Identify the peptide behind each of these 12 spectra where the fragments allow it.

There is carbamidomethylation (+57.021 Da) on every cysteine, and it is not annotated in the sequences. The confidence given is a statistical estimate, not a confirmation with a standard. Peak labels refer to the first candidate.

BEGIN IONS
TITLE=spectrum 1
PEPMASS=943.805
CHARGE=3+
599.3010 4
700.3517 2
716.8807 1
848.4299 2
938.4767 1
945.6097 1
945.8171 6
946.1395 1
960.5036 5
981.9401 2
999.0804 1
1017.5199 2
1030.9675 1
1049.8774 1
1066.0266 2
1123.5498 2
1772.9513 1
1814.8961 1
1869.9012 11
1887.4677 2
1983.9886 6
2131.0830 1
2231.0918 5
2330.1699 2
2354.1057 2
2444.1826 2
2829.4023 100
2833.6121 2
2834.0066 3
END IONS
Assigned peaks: 848.4299 y7, 1869.9012 y17, 2231.0918 y20 +TFI, 2330.1699 y21 +V, 599.3010 b6, 700.3517 b7 +T, 960.5036 b9 +FI, 1017.5199 b10 +G, 2354.1057 b22, 2829.4023 prec
Match: LAAEDVTFIGPDTHAIQAMGDK[Lactyl]IESK, doubtful, 30%

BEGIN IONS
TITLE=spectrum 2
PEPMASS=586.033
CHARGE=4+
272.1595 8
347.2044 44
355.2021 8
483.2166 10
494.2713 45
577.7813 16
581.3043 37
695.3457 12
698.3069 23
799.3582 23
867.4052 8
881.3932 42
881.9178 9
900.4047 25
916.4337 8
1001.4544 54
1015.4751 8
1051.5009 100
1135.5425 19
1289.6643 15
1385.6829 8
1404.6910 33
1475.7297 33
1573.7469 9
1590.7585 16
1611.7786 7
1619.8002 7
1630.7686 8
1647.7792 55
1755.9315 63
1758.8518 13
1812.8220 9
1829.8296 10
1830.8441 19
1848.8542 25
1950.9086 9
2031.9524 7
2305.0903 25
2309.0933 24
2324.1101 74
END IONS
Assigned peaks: 347.2044 y3 +ATR, 494.2713 y4 +F, 581.3043 y5 +S, 695.3457 y6 +N, 1289.6643 b11, 1404.6910 b12 +D, 1475.7297 b13 +A, 1830.8441 b17-NH3
Match: HPGSFDVVHVK[hydroxyisobutyryl]DANGNSFATR, doubtful, 30%

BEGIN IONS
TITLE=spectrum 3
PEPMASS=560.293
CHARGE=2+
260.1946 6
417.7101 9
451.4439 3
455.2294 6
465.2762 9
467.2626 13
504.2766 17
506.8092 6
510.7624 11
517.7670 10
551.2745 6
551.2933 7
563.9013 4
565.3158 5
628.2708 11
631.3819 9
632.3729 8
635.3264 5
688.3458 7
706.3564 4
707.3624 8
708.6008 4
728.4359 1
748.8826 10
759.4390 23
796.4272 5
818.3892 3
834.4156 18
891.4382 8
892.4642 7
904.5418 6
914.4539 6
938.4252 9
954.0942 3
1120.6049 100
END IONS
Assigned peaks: 504.2766 y3 +DK[hydroxyisobutyryl]R, 635.3264 y4 +M, 706.3564 y5 +A, 834.4156 y6 +Q, 417.7101 y6^2+, 688.3458 y5-H2O, 467.2626 b5-H2O, 551.2933 prec-H2O^2+
Match: ATLQAMDK[hydroxyisobutyryl]R, fairly confident, 90%
Chemical formula: C46H82N14O16S; Calculated mass: 1118.5754 Da; Organism: Mus musculus

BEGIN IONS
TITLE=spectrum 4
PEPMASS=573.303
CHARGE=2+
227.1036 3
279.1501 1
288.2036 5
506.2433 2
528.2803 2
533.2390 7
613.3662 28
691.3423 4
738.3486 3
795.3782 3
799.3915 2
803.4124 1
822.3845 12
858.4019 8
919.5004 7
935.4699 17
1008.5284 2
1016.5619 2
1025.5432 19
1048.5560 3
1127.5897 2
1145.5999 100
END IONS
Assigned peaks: 288.2036 y2 +LR, 919.5004 y7, 1016.5619 y8 +P, 227.1036 b2 +EP, 858.4019 b7, 1145.5999 prec
Match: EPLGSCK[hydroxyisobutyryl]LR, doubtful, 35%; PLEFGENALR, doubtful, 5%

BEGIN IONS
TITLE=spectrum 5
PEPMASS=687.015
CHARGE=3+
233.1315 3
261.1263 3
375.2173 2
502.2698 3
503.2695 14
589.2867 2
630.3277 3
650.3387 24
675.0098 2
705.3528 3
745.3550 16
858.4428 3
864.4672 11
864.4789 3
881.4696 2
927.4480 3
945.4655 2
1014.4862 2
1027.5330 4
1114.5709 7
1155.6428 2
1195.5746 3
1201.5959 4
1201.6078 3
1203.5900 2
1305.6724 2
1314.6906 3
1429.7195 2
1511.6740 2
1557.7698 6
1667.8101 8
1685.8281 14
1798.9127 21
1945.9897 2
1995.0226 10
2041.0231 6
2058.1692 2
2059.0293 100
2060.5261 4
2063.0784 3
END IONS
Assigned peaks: 503.2695 y4, 650.3387 y5 +F, 864.4672 y6 +K[hydroxyisobutyryl], 1027.5330 y7 +Y, 1114.5709 y8 +S, 1201.5959 y9 +S, 1314.6906 y10 +L, 1429.7195 y11 +D, 1557.7698 y12 +Q, 1685.8281 y13 +Q, 1798.9127 y14 +L, 261.1263 b2 +M[Oxidation]L, 502.2698 b4 +LQ, 630.3277 b5 +Q, 745.3550 b6 +D, 858.4428 b7 +L, 945.4655 b8 +S, 1195.5746 b10 +SY, 705.3528 b11^2+ +K[hydroxyisobutyryl], 1667.8101 y13-H2O, 881.4696 b8-CH4SO, 927.4480 b8-H2O, 1014.4862 b9-H2O, 233.1315 a2, 2059.0293 prec
Match: M[Oxidation]LLQQDLSSYK[hydroxyisobutyryl]FPHLH, fairly confident, 90%
Chemical formula: C94H143N23O27S; Calculated mass: 2058.0244 Da; Organism: Mus musculus

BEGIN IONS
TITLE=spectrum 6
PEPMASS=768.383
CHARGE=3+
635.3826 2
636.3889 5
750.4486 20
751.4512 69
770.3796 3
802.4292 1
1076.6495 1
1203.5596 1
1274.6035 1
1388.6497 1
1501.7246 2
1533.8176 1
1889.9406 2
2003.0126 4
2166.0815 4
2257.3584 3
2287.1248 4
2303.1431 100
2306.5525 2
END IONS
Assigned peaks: 802.4292 y5, 1889.9406 y14, 2003.0126 y15 +L, 2166.0815 y16 +Y, 1203.5596 b9, 1274.6035 b10 +A, 1388.6497 b11 +N, 1501.7246 b12 +L, 2303.1431 prec
Match: HYLDFINHYANLFHEK[hydroxyisobutyryl]R, doubtful, 35%

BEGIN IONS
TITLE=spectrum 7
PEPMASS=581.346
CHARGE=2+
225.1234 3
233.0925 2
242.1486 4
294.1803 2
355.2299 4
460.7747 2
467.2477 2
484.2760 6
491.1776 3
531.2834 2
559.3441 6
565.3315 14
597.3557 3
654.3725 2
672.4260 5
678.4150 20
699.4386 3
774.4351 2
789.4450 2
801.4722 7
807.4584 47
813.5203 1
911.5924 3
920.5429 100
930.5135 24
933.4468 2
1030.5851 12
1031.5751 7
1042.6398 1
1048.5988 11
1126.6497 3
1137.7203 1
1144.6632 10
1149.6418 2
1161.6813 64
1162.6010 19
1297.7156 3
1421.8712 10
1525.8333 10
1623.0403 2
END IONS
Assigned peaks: 294.1803 y2 +FK, 565.3315 y4 +GK[hydroxyisobutyryl], 678.4150 y5 +L, 807.4584 y6 +E, 920.5429 y7 +I, 460.7747 y7^2+, 1048.5988 y8 +Q, 242.1486 b2 +LQ, 355.2299 b3 +I, 484.2760 b4 +E, 597.3557 b5 +L, 654.3725 b6 +G, 789.4450 y6-H2O, 1030.5851 y8-H2O, 1031.5751 y8-NH3, 225.1234 b2-NH3, 467.2477 b4-NH3, 1161.6813 prec
Match: LQIELGK[hydroxyisobutyryl]FK, fairly confident, 90%
Chemical formula: C55H92N12O15; Calculated mass: 1160.6805 Da; Organism: Mus musculus

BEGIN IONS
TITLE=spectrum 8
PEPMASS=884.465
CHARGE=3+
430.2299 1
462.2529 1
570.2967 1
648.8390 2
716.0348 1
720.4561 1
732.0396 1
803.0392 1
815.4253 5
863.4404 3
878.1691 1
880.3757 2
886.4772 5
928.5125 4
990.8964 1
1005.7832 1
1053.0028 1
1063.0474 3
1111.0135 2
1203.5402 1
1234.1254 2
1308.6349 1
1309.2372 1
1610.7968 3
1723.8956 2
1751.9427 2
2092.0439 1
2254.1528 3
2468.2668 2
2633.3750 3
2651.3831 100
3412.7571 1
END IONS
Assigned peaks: 430.2299 y4, 815.4253 y8, 928.5125 y9 +L, 1751.9427 y16, 1234.1254 y21^2+, 1610.7968 b13, 1723.8956 b14 +I, 2651.3831 prec
Match: LAK[hydroxyisobutyryl]EEGWLAEHM[Oxidation]LILGITNPEGK, doubtful, 35%

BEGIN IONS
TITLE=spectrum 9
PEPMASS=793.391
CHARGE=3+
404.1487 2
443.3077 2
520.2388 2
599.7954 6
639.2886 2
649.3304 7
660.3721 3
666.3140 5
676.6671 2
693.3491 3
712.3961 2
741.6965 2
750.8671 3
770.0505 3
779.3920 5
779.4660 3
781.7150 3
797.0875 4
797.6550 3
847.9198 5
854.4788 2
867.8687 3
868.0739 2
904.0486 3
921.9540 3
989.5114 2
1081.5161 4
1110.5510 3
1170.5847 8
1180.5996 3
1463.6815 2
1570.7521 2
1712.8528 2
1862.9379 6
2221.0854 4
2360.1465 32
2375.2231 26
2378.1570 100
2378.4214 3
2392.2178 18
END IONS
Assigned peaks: 666.3140 y5, 779.3920 y6 +L, 1081.5161 y9 +SNT, 1180.5996 y10 +V, 1862.9379 y15, 1110.5510 y18^2+ +EDL, 599.7954 b10^2+, 649.3304 b11^2+ +V, 1712.8528 b15, 520.2388 y4-NH3, 847.9198 b15-H2O^2+, 2378.1570 prec
Match: ASEDLK[hydroxyisobutyryl]THMVVSNTLEDFQK, doubtful, 30%

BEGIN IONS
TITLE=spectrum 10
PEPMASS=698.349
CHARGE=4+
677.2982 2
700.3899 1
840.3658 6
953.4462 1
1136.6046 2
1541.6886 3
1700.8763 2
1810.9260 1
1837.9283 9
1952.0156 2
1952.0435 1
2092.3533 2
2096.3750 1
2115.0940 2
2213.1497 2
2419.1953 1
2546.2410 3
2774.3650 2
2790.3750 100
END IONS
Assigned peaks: 677.2982 y6, 840.3658 y7 +Y, 953.4462 y8 +I, 1541.6886 y14, 1136.6046 b8, 1700.8763 b14, 1837.9283 b15 +H, 2213.1497 b18 +IYV, 2790.3750 prec
Match: DKEHLWK[hydroxyisobutyryl]LIHEGGAHIYVCGDAR, doubtful, 20%; DK[hydroxyisobutyryl]EHLWKLIHEGGAHIYVCGDAR, doubtful, 15%

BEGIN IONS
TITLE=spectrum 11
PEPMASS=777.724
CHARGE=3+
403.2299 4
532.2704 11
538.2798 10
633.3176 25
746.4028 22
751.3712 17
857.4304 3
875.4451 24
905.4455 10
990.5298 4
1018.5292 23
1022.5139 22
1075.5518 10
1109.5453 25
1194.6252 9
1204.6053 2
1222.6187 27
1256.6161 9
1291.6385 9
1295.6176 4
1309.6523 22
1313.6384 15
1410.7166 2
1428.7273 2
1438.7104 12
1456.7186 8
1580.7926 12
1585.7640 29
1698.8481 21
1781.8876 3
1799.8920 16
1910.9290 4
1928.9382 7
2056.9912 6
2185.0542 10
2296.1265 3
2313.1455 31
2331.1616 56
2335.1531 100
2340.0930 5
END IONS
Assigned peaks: 403.2299 y3 +QQK, 532.2704 y4 +E, 633.3176 y5 +T, 746.4028 y6 +L, 875.4451 y7 +E, 1022.5139 y8 +F, 1109.5453 y9 +S, 1256.6161 y10 +F, 1313.6384 y11 +G, 1580.7926 y14 +PGL, 751.3712 b6, 905.4455 b8 +PG, 1018.5292 b9 +L, 1075.5518 b10 +G, 538.2798 b10^2+, 1222.6187 b11 +F, 1309.6523 b12 +S, 1456.7186 b13 +F, 1585.7640 b14 +E, 1698.8481 b15 +L, 1799.8920 b16 +T, 1928.9382 b17 +E, 2056.9912 b18 +Q, 2185.0542 b19 +Q, 857.4304 y7-H2O, 1295.6176 y11-H2O, 1204.6053 b11-H2O, 1291.6385 b12-H2O, 1438.7104 b13-H2O, 1781.8876 b16-H2O, 1910.9290 b17-H2O, 990.5298 a9, 1194.6252 a11, 1428.7273 a13, 2331.1616 prec
Match: AAHK[hydroxyisobutyryl]QEPGLGFSFELTEQQK, fairly confident, 90%
Chemical formula: C104H159N27O34; Calculated mass: 2330.1543 Da; Organism: Mus musculus

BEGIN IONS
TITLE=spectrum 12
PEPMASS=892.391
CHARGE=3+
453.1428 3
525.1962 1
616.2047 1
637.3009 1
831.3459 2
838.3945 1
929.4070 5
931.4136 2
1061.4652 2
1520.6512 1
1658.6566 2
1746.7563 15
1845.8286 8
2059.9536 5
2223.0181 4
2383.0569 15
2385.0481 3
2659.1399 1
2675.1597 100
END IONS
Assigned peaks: 1061.4652 y8, 1520.6512 y11 +WCL, 1746.7563 y13 +PE, 1845.8286 y14 +V, 2059.9536 y15 +K[hydroxyisobutyryl], 2223.0181 y16 +Y, 2383.0569 y17 +C, 453.1428 b3 +YEC, 616.2047 b4 +Y, 929.4070 b6 +K[hydroxyisobutyryl]V, 2675.1597 prec, 637.3009 int CYK[hydroxyisobutyryl]V
Match: YECYK[hydroxyisobutyryl]VPEWCLDYWHPSEK, tentative, 40%

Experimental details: The sample originates from Mus musculus. Enzymatic digestion was performed using trypsin. The spectra were recorded on timsTOF Pro. Fragment peaks have been charge-reduced to 1+ wherever their charge could be determined.